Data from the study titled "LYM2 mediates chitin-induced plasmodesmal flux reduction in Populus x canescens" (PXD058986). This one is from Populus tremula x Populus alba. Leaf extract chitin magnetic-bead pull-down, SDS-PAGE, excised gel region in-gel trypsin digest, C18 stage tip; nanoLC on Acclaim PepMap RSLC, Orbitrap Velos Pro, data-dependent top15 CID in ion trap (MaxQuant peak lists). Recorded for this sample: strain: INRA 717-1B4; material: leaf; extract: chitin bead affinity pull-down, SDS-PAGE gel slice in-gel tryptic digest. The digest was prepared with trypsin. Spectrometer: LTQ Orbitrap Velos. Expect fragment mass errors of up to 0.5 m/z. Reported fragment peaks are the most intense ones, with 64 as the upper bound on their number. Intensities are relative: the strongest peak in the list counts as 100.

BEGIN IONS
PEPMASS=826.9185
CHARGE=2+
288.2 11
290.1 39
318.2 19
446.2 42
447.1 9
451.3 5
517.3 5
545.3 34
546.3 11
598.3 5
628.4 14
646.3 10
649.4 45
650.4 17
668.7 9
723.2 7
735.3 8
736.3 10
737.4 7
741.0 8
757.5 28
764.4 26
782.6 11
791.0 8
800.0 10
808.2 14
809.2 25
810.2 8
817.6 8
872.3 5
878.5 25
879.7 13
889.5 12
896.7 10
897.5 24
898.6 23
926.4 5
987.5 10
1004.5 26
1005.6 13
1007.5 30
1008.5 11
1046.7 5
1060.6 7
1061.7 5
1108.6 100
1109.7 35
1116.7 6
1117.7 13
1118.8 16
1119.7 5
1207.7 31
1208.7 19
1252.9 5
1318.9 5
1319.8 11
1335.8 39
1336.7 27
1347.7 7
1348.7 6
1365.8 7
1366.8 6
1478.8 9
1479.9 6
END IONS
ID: (cam)-FLQVTENDPTYLR
How sure: medium
Observed mass: 1651.822 Da
Fragment assignments: {"y2": 288.2, "a2": 290.1, "b2": 318.2, "b3": 446.2, "b3 M+1": 447.1, "y3": 451.3, "a4": 517.3, "b4": 545.3, "b4 M+1": 546.3, "b5-H2O": 628.4, "b5": 646.3, "y5": 649.4, "y5 M+1": 650.4, "b6-H2O": 757.5, "y6": 764.4, "b7-NH3": 872.3, "y7": 878.5, "y7 M+1": 879.7, "b7": 889.5, "b8-NH3": 987.5, "b8": 1004.5, "b8 M+1": 1005.6, "y8": 1007.5, "y8 M+1": 1008.5, "y9": 1108.6, "y9 M+1": 1109.7, "y10": 1207.7, "y10 M+1": 1208.7, "y11": 1335.8, "y11 M+1": 1336.7, "b11-H2O": 1347.7, "b11": 1365.8, "b11 M+1": 1366.8, "b12": 1478.8, "b12 M+1": 1479.9}